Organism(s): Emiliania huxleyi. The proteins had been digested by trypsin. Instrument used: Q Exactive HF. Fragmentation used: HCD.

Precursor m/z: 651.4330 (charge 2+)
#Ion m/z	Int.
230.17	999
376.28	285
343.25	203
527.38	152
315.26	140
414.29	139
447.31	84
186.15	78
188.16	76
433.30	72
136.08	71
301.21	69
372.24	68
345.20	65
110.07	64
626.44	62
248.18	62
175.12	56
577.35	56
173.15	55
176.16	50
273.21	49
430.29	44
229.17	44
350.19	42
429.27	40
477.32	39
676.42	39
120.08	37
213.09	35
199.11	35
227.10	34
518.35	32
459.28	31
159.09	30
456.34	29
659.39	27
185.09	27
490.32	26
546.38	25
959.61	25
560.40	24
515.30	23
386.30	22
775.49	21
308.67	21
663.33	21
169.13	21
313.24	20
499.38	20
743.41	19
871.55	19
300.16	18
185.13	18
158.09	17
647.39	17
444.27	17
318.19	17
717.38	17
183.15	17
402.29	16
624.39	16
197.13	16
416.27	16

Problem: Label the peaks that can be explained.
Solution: 376.28 y(1), 490.32 y(2), 577.35 y(3), 676.42 y(4), 775.49 y(5), 959.61 y(7), 343.25 b(1), 414.29 b(2), 527.38 b(3), 626.44 b(4), 659.39 y(4)-17, 871.55 y(6)-17, 315.26 a(1), 386.30 a(2), 499.38 a(3), 230.17 cleaved tag

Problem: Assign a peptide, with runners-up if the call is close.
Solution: [TMT6plex]-IALVVSNK[TMT6plex]
Probability correct: 99%
Also possible: none

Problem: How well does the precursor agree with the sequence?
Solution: Calculated m/z: 651.4315; error: +2.3 ppm.